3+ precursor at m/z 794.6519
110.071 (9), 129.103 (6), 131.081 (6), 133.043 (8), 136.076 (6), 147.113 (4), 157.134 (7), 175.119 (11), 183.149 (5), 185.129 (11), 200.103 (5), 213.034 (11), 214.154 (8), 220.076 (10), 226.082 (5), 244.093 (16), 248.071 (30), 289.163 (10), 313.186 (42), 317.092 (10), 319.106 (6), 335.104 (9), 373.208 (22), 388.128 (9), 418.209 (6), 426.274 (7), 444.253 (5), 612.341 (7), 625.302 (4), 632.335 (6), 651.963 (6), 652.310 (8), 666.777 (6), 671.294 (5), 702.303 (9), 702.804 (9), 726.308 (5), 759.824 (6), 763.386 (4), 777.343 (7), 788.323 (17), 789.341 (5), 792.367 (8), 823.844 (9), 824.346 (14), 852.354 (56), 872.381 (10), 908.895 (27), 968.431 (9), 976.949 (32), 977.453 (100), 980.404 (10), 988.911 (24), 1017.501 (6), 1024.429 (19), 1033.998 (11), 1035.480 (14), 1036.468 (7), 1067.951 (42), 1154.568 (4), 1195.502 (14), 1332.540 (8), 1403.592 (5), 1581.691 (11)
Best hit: SC(cam)SAC(cam)LGAGDAHC(cam)GWC(cam)TLENR
Posterior probability: 99%
Other possibilities: none close
Monoisotopic mass: 2380.9406 Da; Mass error: -2.8 ppm; Share of listed intensity explained: 53%; Cleavages seen: 17 of 20; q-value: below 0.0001; Precursor neutral mass: 2380.934 Da; Order not shown by the fragments: S1-C2, G14-W15, T17-L18
Fragment ions: imm. H 110.071, imm. C(cam) 133.043, y1 175.119, a2 220.076, EN-H2O internal 226.082, EN internal 244.093, b2 248.071, y2 289.163, b3-H2O 317.092, C(cam)SA internal 319.106, b3 335.104, b4-H2O 388.128, y3 418.209, y5 632.335, y10(2+) 666.777, y11(2+) 702.303, y11(2+) iso1 702.804, y12(2+) 759.824, y13(2+) 788.323, y6 792.367, y14(2+) 823.844, y14(2+) iso1 824.346, y15(2+) 852.354, y16(2+) 908.895, y17-NH3(2+) 980.404, y17(2+) 988.911, y18(2+) 1024.429, y8 1035.480, y19(2+) 1067.951, y9 1195.502, y10 1332.540, y11 1403.592

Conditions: Organism: Scophthalmus maximus. Sample conditions: material: liver lipid droplets; time: 48 hours post-injection; treatment: PBS injection (control). Protease for the digest: trypsin. Instrument = Q Exactive HF; fragmentation = HCD.